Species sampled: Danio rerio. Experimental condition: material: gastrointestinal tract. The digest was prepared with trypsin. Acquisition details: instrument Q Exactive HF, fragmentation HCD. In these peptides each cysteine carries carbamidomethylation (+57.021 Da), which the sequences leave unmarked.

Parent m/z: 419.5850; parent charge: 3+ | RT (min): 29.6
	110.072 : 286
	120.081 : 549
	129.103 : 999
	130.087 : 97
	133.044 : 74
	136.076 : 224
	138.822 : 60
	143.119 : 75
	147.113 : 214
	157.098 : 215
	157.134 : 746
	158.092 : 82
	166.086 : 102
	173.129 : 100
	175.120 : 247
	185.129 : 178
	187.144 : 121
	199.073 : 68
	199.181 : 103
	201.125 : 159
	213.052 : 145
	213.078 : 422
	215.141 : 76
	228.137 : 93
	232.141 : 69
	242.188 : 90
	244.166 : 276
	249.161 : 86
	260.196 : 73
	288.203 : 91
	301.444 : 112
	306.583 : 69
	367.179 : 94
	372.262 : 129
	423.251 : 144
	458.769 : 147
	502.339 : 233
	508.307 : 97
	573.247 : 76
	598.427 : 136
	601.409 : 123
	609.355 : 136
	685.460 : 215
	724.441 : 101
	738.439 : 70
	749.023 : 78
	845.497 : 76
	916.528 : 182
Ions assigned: 129.103 is y(1)-H2O+; 157.134 is a(2)+; 244.166 is y(2)+; 685.460 is y(6)+; 147.113 is y(1)+; 916.528 is y(8)+; 185.129 is b(2)+; 458.769 is y(8)++; 423.251 is y(7)++; 598.427 is y(5)+; 372.262 is y(3)+; 130.087 is y(1)-NH3+; 508.307 is y(9)++; 228.137 is internal GVA; 845.497 is y(7)+; 133.044 is immonium C(cam)
Top hit: ALGVACSIIKPK [0.99]
Elemental formula: C56H101N15O15S | Intensity explained: 46% | Source protein: Pyruvate dehydrogenase phosphatase regulatory subunit, mitochondrial (pdpr, E7FC79) | Observed mass: 1255.733 Da | Stretches of unproven order: A1-L2